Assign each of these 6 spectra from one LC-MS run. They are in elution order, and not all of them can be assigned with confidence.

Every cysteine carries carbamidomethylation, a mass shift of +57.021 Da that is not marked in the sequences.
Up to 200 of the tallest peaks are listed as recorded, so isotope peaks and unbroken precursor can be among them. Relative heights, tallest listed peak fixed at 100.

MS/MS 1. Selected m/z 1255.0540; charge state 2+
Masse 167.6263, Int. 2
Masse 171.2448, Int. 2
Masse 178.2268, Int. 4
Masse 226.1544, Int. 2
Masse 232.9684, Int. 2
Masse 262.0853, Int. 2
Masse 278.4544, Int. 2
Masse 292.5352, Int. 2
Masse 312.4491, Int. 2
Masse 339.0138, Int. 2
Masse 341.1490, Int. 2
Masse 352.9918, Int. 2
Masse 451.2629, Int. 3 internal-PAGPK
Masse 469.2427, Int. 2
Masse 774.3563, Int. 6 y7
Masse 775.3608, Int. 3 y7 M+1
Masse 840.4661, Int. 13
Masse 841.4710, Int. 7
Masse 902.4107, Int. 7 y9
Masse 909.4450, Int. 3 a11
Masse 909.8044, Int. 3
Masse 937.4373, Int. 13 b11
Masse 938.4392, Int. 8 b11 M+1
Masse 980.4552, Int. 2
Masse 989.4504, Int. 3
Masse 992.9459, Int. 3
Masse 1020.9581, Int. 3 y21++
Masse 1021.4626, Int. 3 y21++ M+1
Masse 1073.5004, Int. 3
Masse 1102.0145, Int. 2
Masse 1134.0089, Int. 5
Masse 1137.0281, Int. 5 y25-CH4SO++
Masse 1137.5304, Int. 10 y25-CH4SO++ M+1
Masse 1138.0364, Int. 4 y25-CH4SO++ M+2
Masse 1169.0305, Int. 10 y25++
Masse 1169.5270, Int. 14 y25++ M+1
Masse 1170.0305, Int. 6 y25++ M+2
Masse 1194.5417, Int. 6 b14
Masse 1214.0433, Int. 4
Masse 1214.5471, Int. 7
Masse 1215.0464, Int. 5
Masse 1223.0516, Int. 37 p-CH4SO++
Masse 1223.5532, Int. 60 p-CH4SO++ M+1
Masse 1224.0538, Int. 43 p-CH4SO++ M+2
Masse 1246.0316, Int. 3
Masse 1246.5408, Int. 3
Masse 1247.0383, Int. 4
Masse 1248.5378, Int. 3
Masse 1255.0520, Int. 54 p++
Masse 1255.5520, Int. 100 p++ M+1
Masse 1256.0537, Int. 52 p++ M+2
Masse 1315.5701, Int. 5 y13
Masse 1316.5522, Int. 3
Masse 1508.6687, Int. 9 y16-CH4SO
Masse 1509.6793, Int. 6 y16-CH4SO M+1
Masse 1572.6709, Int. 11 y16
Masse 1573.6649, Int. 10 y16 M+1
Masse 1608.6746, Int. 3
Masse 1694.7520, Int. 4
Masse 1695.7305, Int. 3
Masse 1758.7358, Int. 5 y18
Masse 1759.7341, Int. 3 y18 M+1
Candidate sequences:
  GDAGPAGPKGEP(ox)GSP(ox)GENGAP(ox)GQM(ox)GPR: doubtful
  GDAGPAGPKGEP(ox)GSP(ox)GENGAP(ox)GQMGP(ox)R: doubtful
Measured neutral mass: 2508.093 Da

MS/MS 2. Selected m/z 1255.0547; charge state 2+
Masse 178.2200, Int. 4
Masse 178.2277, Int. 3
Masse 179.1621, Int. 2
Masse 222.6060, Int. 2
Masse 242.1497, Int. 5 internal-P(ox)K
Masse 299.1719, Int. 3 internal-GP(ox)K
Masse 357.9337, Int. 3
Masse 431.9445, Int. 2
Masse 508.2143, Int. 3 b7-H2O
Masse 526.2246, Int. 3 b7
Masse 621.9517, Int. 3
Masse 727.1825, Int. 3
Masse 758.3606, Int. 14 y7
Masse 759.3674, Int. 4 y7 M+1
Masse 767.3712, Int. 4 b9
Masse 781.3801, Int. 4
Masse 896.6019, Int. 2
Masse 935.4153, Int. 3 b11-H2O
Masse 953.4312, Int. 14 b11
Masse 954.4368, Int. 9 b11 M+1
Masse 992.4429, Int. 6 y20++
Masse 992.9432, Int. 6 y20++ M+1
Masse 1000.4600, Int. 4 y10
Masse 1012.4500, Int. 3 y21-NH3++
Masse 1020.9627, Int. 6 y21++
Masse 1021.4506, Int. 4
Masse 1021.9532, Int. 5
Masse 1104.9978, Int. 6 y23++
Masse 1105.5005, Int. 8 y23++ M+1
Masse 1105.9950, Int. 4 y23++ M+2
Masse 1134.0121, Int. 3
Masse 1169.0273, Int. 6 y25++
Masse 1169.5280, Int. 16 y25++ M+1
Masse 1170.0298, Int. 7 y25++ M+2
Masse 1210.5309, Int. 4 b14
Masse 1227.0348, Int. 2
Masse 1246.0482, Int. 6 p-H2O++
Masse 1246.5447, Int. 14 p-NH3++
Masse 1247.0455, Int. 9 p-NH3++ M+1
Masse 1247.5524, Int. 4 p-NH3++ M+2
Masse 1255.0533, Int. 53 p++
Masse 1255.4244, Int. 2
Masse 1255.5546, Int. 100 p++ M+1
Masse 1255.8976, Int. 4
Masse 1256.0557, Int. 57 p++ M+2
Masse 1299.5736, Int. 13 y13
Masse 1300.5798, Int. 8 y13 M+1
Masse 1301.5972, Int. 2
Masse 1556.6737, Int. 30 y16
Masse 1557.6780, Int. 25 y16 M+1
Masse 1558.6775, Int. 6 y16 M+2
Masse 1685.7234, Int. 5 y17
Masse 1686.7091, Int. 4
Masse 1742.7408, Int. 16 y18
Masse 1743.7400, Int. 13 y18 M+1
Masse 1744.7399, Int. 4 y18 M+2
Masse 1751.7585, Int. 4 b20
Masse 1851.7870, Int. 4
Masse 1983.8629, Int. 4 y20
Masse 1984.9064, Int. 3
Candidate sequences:
  GDAGPAGP(ox)KGEP(ox)GSP(ox)GENGAP(ox)GQMGPR: doubtful
  GDAGPAGP(ox)KGEP(ox)GSP(ox)GENGAPGQM(ox)GPR: doubtful
Measured neutral mass: 2508.095 Da

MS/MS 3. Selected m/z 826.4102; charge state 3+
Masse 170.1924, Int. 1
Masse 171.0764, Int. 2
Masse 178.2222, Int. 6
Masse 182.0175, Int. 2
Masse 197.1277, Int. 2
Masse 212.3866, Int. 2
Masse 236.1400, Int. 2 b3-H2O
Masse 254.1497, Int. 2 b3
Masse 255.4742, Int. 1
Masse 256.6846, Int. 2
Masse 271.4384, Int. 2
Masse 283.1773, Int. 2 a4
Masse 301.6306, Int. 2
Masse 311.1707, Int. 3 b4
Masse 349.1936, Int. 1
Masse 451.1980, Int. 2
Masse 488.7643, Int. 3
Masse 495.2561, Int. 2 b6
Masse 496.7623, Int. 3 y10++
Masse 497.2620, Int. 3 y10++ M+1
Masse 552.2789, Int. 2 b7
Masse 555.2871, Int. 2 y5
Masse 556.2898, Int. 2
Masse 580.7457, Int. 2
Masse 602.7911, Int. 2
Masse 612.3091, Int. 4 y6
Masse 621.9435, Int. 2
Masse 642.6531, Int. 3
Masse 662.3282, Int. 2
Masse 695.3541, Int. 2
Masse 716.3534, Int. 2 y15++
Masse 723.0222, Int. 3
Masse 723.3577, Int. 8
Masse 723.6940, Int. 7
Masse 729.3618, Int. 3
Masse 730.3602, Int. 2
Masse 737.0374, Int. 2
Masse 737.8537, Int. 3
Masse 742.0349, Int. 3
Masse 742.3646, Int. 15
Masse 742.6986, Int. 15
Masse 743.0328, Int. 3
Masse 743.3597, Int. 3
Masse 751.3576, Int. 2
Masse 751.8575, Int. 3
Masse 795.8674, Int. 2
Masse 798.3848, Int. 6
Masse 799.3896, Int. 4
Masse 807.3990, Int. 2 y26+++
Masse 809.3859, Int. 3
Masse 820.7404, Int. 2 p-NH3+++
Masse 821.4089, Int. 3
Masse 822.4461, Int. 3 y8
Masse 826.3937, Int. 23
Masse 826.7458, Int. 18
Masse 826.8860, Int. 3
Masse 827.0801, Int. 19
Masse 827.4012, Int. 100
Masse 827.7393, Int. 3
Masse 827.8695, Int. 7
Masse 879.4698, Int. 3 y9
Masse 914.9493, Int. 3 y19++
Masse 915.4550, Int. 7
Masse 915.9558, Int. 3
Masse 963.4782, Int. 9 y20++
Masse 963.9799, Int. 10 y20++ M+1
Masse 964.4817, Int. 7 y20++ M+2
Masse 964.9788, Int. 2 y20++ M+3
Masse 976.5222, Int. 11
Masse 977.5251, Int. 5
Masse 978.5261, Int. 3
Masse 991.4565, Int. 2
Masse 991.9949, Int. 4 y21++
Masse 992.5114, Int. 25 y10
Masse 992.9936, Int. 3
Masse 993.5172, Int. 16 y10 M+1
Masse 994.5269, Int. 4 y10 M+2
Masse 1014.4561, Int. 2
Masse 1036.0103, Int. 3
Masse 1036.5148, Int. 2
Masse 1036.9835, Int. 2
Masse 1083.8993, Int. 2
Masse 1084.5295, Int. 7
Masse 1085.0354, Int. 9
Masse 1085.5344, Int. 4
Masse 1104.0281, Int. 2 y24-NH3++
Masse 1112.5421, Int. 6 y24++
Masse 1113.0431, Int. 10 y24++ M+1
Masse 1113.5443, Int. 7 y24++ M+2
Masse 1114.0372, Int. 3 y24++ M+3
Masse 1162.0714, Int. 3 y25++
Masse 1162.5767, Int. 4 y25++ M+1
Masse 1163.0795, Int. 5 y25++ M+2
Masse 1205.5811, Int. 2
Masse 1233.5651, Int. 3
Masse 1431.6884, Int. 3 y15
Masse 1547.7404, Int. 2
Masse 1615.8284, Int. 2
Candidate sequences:
  GPVGPSGPPGKDGTSGHP(ox)GPIGP(ox)P(ox)GPR: doubtful
  GPVGPSGPPGKDGTSGHP(ox)GPIGPP(ox)GP(ox)R: doubtful
  GPVGPSGPP(ox)GKDGTSGHPGPIGP(ox)P(ox)GPR: doubtful
  GPVGPSGPP(ox)GKDGTSGHPGPIGPP(ox)GP(ox)R: doubtful
Measured neutral mass: 2476.209 Da

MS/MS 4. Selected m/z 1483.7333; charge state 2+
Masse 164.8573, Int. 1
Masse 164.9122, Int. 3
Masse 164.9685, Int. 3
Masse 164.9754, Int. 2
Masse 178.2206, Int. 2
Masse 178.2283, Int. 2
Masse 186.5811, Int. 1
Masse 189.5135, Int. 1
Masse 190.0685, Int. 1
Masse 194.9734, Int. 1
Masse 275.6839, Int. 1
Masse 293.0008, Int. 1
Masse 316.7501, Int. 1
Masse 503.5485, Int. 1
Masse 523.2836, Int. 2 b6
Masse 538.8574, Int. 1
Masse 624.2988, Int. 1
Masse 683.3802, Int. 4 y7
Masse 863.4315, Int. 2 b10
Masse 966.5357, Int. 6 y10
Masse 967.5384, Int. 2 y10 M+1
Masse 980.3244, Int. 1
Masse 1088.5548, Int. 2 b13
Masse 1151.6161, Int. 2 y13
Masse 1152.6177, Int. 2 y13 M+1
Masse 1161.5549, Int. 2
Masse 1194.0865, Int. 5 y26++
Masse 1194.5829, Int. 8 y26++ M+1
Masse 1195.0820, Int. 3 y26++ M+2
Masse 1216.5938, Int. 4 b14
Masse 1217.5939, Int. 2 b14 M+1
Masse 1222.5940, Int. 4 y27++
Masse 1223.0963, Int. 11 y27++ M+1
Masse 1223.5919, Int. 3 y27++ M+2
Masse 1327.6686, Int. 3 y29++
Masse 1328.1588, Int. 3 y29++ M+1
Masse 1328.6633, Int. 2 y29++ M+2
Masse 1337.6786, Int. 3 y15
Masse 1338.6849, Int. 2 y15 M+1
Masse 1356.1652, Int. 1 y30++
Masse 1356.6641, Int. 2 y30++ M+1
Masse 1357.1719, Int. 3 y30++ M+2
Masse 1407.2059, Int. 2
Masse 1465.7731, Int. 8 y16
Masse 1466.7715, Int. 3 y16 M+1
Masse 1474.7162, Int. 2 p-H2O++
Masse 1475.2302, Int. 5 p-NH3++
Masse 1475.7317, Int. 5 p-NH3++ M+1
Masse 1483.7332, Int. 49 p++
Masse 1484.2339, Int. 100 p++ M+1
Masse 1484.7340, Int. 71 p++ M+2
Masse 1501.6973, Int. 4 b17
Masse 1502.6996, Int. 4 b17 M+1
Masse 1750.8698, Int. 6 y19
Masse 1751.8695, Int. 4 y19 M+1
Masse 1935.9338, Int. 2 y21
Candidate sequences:
  GPTGPIGP(ox)P(ox)GPAGQP(ox)GDKGEGGAP(ox)GLP(ox)GIAGPR: doubtful
  GPTGPIGPP(ox)GP(ox)AGQP(ox)GDKGEGGAP(ox)GLP(ox)GIAGPR: doubtful
Measured neutral mass: 2965.452 Da

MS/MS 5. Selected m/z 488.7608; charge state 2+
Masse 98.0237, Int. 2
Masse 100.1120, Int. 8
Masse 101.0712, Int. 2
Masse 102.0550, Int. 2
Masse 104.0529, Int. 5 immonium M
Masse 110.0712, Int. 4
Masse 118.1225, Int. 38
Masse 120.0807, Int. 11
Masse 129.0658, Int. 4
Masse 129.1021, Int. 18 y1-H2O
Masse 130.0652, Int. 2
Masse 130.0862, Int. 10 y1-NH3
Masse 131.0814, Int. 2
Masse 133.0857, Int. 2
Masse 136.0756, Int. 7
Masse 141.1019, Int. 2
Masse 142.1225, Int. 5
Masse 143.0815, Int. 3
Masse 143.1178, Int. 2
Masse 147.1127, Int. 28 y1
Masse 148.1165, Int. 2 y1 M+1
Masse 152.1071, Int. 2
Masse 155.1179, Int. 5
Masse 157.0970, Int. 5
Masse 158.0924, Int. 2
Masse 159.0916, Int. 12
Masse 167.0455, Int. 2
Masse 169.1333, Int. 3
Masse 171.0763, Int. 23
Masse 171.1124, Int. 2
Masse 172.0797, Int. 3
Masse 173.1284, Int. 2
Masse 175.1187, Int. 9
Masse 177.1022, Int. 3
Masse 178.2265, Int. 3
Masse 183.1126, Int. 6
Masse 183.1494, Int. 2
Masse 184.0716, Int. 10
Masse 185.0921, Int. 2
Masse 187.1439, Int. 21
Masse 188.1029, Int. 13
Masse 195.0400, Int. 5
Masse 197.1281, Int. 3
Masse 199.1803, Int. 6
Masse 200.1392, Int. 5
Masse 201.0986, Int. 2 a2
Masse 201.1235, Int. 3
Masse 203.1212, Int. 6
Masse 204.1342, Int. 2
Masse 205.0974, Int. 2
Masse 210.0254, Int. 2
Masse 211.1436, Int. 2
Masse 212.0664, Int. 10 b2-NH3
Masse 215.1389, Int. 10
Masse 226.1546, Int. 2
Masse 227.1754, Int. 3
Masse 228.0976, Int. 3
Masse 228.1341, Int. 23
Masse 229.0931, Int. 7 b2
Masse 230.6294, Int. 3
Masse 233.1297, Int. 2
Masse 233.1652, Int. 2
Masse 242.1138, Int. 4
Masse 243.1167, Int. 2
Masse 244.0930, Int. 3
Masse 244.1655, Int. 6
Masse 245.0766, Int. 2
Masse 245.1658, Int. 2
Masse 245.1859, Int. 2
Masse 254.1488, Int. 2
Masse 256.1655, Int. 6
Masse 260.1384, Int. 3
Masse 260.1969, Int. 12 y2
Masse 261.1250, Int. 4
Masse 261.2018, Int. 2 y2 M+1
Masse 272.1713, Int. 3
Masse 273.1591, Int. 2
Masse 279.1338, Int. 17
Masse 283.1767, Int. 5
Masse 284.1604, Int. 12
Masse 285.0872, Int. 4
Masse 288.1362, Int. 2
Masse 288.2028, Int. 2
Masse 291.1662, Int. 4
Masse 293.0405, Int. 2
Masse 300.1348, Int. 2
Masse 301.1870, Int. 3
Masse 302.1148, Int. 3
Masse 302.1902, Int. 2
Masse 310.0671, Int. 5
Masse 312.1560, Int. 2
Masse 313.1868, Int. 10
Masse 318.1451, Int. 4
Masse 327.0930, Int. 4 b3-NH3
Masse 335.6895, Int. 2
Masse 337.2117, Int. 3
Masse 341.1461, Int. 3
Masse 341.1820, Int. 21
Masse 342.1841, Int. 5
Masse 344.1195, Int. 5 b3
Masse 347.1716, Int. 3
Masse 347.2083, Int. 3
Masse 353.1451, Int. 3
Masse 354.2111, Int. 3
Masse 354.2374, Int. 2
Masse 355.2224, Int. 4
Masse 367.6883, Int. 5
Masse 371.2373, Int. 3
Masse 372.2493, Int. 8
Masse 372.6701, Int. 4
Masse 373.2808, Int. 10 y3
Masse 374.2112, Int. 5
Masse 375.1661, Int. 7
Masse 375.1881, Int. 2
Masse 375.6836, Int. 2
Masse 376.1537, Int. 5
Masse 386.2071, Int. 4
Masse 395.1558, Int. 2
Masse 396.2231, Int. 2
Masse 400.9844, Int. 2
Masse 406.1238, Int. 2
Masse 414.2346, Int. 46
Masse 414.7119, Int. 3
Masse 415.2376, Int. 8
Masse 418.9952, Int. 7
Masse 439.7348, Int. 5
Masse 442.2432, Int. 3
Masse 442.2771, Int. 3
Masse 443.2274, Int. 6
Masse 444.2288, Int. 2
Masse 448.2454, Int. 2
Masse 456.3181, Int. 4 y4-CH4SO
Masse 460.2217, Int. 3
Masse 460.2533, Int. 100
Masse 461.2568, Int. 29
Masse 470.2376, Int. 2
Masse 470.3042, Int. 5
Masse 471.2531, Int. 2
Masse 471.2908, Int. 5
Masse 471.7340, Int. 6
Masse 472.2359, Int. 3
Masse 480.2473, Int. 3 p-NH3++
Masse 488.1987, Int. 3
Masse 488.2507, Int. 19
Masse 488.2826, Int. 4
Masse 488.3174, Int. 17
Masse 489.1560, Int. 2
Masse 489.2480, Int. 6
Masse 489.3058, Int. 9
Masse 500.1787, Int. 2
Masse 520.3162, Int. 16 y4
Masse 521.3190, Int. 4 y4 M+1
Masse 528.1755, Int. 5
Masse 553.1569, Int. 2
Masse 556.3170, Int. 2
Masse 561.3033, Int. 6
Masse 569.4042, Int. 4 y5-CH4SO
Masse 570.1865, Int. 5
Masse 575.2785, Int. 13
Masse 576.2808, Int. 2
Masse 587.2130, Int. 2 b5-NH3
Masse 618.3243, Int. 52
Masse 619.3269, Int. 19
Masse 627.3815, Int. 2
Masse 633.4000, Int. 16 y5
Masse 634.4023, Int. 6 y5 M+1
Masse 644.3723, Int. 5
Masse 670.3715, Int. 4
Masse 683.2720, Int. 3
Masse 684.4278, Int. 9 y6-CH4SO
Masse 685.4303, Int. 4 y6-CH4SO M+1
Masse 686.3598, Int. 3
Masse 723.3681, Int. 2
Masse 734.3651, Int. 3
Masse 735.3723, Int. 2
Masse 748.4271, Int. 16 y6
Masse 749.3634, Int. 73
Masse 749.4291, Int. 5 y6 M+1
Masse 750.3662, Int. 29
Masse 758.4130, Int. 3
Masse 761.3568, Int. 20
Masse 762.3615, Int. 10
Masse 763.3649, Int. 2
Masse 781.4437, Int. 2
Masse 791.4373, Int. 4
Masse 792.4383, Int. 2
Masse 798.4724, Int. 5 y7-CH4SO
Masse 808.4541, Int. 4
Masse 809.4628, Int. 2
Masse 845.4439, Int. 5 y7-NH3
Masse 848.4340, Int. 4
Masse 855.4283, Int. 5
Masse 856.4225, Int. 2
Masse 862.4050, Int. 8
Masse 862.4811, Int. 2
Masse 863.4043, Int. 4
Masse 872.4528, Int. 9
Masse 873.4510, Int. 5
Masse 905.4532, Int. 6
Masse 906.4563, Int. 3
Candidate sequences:
  NNDIM(ox)LIK: fairly confident
PTMs: oxidation on M5
Elemental formula: C41H73N11O14S
Measured neutral mass: 975.507 Da
Stretches of unproven order: none

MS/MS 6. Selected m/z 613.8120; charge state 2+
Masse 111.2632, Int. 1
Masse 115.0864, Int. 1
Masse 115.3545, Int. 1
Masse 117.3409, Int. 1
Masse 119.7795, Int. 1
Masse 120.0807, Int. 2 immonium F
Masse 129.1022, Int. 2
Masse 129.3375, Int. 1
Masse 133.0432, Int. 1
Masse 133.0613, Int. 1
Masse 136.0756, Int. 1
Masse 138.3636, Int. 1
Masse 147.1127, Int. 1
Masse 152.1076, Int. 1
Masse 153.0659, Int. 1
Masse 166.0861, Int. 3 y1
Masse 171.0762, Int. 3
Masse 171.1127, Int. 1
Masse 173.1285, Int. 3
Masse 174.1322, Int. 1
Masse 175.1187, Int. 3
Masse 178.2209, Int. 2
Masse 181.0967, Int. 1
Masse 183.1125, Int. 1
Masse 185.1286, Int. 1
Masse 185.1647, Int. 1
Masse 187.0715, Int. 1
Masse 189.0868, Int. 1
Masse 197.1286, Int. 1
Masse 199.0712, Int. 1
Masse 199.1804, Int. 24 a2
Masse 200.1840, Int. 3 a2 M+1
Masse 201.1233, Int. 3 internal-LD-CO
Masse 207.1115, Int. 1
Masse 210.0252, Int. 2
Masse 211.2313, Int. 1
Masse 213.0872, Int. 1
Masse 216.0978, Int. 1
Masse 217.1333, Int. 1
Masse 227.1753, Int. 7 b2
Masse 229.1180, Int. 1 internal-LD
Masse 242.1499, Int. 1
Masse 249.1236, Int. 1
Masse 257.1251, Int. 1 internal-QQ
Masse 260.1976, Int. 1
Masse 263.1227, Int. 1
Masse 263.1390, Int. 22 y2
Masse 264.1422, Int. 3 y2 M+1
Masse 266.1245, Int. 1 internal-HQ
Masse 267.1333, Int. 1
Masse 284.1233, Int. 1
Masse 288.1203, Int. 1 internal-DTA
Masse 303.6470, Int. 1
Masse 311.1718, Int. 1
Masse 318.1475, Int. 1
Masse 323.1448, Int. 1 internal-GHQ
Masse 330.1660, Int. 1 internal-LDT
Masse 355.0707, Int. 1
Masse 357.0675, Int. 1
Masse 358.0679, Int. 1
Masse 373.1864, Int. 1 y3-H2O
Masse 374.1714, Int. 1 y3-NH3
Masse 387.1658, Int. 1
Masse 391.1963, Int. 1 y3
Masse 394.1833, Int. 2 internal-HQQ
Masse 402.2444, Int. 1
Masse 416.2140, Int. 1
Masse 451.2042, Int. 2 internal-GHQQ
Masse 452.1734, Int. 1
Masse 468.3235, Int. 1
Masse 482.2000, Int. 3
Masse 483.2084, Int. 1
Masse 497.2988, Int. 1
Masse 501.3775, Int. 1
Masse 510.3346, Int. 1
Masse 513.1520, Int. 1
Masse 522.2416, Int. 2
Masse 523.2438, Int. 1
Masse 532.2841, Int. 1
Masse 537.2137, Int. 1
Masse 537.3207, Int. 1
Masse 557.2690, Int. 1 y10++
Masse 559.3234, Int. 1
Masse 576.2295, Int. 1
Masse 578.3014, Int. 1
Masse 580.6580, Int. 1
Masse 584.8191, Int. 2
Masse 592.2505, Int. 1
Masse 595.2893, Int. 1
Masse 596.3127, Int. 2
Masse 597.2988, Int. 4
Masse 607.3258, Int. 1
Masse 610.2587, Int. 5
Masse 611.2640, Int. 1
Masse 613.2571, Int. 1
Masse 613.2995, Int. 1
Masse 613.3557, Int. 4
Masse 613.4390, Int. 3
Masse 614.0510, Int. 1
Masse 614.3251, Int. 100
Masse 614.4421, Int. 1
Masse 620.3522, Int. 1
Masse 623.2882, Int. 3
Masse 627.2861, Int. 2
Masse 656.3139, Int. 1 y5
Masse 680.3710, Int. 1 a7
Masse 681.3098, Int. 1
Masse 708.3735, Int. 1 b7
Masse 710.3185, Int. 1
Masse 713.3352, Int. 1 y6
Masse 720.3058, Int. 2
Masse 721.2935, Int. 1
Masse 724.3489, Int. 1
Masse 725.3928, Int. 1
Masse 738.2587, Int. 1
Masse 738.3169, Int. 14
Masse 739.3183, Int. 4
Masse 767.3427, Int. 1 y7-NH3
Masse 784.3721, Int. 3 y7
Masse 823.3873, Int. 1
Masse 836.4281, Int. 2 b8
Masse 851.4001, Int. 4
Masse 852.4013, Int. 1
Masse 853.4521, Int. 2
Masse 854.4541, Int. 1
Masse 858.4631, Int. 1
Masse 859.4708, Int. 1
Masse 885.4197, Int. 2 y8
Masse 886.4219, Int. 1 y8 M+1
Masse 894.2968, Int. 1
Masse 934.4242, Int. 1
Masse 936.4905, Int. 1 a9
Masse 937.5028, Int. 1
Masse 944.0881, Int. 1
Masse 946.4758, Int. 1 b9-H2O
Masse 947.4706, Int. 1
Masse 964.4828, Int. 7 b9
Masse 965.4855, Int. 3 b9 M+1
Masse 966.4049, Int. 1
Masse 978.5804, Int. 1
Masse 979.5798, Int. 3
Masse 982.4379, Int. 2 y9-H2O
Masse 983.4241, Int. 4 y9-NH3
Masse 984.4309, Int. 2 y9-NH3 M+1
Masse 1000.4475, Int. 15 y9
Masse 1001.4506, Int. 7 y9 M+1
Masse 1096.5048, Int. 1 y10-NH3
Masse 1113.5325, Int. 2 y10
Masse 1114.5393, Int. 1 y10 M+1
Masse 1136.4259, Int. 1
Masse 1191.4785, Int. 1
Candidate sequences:
  LLDTAGHQQPF: confident
PTMs: none
Elemental formula: C55H83N15O17
Species: Homo sapiens
Measured neutral mass: 1225.609 Da
Stretches of unproven order: none

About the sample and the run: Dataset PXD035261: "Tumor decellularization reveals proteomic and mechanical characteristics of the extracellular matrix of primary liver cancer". The sample analysed here came from Homo sapiens. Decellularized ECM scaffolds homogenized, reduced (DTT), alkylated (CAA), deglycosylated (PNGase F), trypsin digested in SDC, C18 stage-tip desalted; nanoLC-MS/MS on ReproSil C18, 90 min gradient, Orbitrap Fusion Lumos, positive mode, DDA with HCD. Cleavage enzyme: trypsin. The instrument was Orbitrap Fusion Lumos, and the fragmentation method was HCD.